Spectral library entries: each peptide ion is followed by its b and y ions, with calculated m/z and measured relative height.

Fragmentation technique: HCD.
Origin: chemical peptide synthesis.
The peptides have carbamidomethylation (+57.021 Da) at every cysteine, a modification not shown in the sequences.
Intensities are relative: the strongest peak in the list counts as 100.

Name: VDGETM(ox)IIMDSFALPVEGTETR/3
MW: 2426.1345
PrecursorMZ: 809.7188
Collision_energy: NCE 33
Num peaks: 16
175.1190 13 y1
276.1666 7 y2
444.7247 17 y8^2+
501.2667 4 y9^2+
506.2569 3 y4
563.2784 17 y5
692.3210 23 y6
762.3339 6 b7
791.3893 10 y7
833.4113 3 y15^2+
875.4179 9 b8
888.4421 100 y8
1001.5262 14 y9
1006.4584 5 b9
1072.5634 4 y10
1208.5173 3 b11

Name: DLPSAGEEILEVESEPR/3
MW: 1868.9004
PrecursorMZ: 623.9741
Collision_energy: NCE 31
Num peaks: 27
175.1190 100 y1
229.1183 75 b2
326.1711 19 b3
358.6823 4 y6^2+
401.2143 30 y3
413.2031 31 b4
479.7456 11 y8^2+
484.2402 8 b5
488.2463 55 y4
536.2877 3 y9^2+
541.2617 1 b6
617.2889 70 y5
670.3043 5 b7
716.3574 37 y6
799.3469 4 b8
821.4020 26 y15^2+
845.4000 56 y7
877.9440 3 y16^2+
912.4309 14 b9
958.4840 58 y8
1025.5150 16 b10
1071.5681 4 y9
1154.5576 7 b11
1200.6107 10 y10
1386.6747 3 y12
1457.7118 1 y13
1544.7439 4 y14

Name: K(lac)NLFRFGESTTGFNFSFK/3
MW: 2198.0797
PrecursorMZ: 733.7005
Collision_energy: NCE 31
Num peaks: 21
147.1128 24 y1
294.1812 10 y2
315.1663 100 b2
321.6659 1 y5^2+
366.2136 1 b5^2+
381.2133 29 y3
428.2504 4 b3
528.2817 19 y4
568.2745 1 y10^2+
575.3188 1 b4
642.3246 30 y5
677.3435 1 b11^2+
789.3930 18 y6
836.4099 9 b14^2+
846.4145 77 y7
947.4622 50 y8
1048.5098 39 y9
1135.5419 43 y10
1151.5844 3 b9
1264.5845 6 y11
1321.6060 24 y12

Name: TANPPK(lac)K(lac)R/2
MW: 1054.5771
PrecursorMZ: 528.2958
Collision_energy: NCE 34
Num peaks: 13
173.0921 24 b2
175.1190 8 y1
287.1350 5 b3
336.7056 24 y4^2+
375.2350 5 y2
384.1878 1 b4
385.2320 97 y5^2+
442.2534 5 y6^2+
575.3511 5 y3
672.4039 50 y4
769.4567 100 y5
883.4996 20 y6
954.5367 1 y7

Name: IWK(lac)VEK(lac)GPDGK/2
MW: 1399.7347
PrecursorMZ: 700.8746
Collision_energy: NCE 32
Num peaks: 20
147.1128 51 y1
204.1343 20 y2
237.1214 3 y5^2+
300.1707 52 b2
416.2140 14 y4
451.2349 2 y8^2+
473.2354 63 y5
500.2867 52 b3
551.2930 7 y9^2+
599.3552 4 b4
644.3326 39 y10^2+
673.3515 30 y6
728.3978 3 b5
802.3941 38 y7
901.4625 100 y8
928.5139 7 b6
985.5353 12 b7
1101.5786 57 y9
1197.6150 7 b9
1287.6580 15 y10

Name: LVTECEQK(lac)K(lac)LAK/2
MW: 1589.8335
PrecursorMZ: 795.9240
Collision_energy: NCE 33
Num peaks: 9
147.1128 70 y1
213.1598 100 b2
218.1499 65 y2
314.2074 32 b3
331.2340 63 y3
531.3501 71 y4
731.4662 55 y5
859.5247 51 y6
988.5673 75 y7

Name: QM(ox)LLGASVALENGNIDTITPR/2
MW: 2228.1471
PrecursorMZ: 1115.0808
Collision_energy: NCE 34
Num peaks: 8
175.1190 100 y1
272.1717 12 y2
276.1013 12 b2
373.2194 7 y3
389.1853 10 b3
587.3511 17 y5
1413.7333 10 y13
1727.8922 7 y17

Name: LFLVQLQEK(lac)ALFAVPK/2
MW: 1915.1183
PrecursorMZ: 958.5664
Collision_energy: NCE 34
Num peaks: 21
147.1128 9 y1
244.1656 66 y2
261.1598 100 b2
343.2340 11 y3
374.2438 42 b3
414.2711 7 y4
473.3122 7 b4
561.3395 11 y5
601.3708 4 b5
674.4236 7 y6
714.4549 3 b6
745.4607 6 y7
842.5134 1 b7
945.5768 7 y8
971.5560 1 b8
1074.6194 6 y9
1202.6780 10 y10
1242.7092 3 b10
1315.7620 8 y11
1443.8206 7 y12
1542.8890 1 y13